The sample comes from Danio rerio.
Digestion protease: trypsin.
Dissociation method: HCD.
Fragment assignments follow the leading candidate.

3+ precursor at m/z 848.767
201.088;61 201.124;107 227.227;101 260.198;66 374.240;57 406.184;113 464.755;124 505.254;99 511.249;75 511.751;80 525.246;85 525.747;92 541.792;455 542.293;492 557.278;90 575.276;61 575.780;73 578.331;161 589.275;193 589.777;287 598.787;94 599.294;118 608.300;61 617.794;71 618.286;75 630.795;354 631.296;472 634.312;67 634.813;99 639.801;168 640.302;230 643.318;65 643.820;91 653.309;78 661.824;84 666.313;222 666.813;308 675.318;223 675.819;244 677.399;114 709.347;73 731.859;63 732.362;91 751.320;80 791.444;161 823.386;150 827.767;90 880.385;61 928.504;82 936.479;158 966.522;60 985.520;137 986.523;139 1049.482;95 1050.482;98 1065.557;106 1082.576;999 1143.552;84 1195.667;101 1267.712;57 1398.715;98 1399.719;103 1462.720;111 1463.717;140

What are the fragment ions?
m/z 260.198: y(2) +IK
m/z 374.240: y(3) +N
m/z 578.331: y(5) +GF
m/z 677.399: y(6) +V
m/z 791.444: y(7) +N
m/z 928.504: y(8) +H
m/z 464.755: y(8) 2+
m/z 985.520: y(9) +G
m/z 1082.576: y(10) +P
m/z 541.792: y(10) 2+
m/z 1195.667: y(11) +L
m/z 201.124: b(2) +SI
m/z 751.320: b(6)
m/z 1049.482: b(9) +QGL
m/z 525.246: b(9) 2+
m/z 589.275: b(10) 2+ +Q
m/z 639.801: b(11) 2+ +T
m/z 675.318: b(12) 2+ +A
m/z 1462.720: b(13) +L
m/z 731.859: b(13) 2+
m/z 1065.557: y(10)-NH3
m/z 630.795: b(11)-H2O 2+
m/z 666.313: b(12)-H2O 2+
m/z 1398.715: b(13)-CH4SO
m/z 406.184: int(PGHN)
m/z 505.254: int(PGHNV)
m/z 525.747: b(9) 2+ 13C
m/z 542.293: y(10) 2+ 13C
m/z 631.296: b(11)-H2O 2+ 13C
m/z 640.302: b(11) 2+ 13C
m/z 666.813: b(12)-H2O 2+ 13C
m/z 675.819: b(12) 2+ 13C
m/z 732.362: b(13) 2+ 13C
m/z 986.523: y(9) 13C
m/z 1050.482: b(9) 13C
m/z 1399.719: b(13)-CH4SO 13C
m/z 1463.717: b(13) 13C

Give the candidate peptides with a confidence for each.
SIEM(ox)HHQGLQTALPGHNVGFNIK
Posterior probability: 99%
Not ruled out: none

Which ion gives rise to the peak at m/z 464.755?
What appears at m/z 464.755 is y(8) 2+, namely the last 8 residues (HNVGFNIK), charge 2+.

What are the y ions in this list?
y2, y3, y5, y6, y7, y8, y9, y10 and y11.